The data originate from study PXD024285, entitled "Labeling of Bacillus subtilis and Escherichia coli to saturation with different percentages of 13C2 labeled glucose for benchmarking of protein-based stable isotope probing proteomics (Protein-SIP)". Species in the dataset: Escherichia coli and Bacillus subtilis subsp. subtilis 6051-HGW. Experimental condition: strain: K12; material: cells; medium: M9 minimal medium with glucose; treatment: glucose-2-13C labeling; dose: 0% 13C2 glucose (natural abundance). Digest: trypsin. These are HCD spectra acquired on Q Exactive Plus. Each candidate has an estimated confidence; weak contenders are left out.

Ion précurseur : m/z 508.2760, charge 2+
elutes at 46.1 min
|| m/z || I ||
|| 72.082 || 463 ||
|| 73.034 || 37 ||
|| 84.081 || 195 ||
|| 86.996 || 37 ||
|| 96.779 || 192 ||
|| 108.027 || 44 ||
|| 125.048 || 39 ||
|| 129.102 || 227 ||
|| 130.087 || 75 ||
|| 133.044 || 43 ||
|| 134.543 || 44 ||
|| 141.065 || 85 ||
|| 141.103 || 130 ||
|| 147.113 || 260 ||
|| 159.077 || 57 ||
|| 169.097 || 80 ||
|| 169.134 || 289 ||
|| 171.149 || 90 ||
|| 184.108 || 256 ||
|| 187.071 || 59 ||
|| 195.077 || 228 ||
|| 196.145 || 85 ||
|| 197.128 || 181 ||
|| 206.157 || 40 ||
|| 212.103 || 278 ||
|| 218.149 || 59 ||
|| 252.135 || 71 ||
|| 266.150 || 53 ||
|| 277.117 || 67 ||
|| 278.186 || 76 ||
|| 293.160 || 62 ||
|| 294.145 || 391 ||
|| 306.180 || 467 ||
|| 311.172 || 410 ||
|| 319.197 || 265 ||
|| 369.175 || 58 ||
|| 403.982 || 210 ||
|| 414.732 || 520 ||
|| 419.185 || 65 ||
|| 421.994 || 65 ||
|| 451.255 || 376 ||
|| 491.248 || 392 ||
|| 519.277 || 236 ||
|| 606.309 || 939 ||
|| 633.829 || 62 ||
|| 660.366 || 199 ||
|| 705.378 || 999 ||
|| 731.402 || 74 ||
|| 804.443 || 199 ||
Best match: NPVVSAETAK
Posterior probability: 0.99
Elemental formula: C43H74N12O16; Precursor mass error: +2.8 ppm; Explained intensity: 66%; Bonds covered: 8 of 9; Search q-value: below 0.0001; Protein match: UDP-N-acetylenolpyruvoylglucosamine reductase (murB, Q8X711); Precursor neutral mass: 1014.537 Da; Order not shown by the fragments: A6-E7
Peak assignments:
705.38	y7
606.31	y6
72.08	Imm-V
311.17	b3
294.15	b3-NH3
451.26	y9²⁺
169.13	int PV-CO
212.10	b2
319.20	y3
147.11	y1
184.11	a2
519.28	y5
195.08	b2-NH3
129.10	y1-H2O
804.44	y8
84.08	Imm-K-NH3
197.13	int PV
141.07	int SA-H2O
130.09	y1-NH3
293.16	b3-H2O
218.15	y2
159.08	int SA